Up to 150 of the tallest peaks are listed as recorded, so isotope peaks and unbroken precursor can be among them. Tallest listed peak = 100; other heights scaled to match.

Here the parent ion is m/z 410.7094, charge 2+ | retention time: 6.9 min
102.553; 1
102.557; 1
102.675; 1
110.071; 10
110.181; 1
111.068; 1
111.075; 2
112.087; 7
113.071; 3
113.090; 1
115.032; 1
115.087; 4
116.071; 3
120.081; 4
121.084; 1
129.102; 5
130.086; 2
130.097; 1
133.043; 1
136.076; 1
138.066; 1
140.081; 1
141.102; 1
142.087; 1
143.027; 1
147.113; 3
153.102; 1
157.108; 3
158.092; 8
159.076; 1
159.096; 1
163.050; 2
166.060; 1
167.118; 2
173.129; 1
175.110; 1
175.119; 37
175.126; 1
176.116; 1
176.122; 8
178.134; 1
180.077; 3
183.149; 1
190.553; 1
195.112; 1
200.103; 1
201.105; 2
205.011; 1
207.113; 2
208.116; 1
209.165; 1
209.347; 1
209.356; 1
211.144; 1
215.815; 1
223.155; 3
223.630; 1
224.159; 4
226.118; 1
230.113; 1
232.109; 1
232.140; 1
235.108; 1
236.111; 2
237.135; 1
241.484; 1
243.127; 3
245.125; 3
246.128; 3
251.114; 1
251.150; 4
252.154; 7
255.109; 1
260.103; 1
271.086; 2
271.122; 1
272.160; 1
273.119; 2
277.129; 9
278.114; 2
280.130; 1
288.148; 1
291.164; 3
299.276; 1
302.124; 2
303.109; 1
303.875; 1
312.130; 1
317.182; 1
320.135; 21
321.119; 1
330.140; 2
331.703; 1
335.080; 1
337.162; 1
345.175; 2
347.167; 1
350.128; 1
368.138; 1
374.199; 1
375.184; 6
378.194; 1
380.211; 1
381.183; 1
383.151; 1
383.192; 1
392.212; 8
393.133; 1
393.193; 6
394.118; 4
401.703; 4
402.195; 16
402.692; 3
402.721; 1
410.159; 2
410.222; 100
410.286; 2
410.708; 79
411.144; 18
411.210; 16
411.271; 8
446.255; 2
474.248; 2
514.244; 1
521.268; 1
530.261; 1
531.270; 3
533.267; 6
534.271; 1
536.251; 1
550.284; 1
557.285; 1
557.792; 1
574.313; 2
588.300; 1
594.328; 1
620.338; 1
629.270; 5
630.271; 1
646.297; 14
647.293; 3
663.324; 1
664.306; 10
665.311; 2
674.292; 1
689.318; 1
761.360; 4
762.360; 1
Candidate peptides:
- RMSVGDR 0.99
Precursor error: +2.6 ppm; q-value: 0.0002; Organism: Homo sapiens; Residues the ladder does not order: none
Labelled peaks: 112.087: immonium R-17 | 113.090: immonium R-17 iso1 | 157.108: y1-18 | 158.092: y1-17 | 159.096: y1-17 iso1 | 175.119: y1 | 176.122: y1 iso1 | 271.122: b2-17 | 273.119: y2-17 | 288.148: b2 | 330.140: y3-17 | 347.167: y3 | 375.184: b3 | 401.703: p-18^2 | 402.195: p-17^2 | 410.708: p^2 | 411.210: p^2 iso1 | 446.255: a4 | 474.248: b4 | 514.244: b5-17 | 531.270: b5 | 533.267: y5 | 534.271: y5 iso1 | 629.270: b6-17 | 630.271: b6-17 iso1 | 646.297: b6 | 664.306: y6 | 665.311: y6 iso1

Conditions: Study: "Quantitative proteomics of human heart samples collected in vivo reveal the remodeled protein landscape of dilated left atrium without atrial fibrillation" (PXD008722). The sample was taken from Homo sapiens. Digested with trypsin. Instrument used: Q Exactive. Fragmentation used: HCD.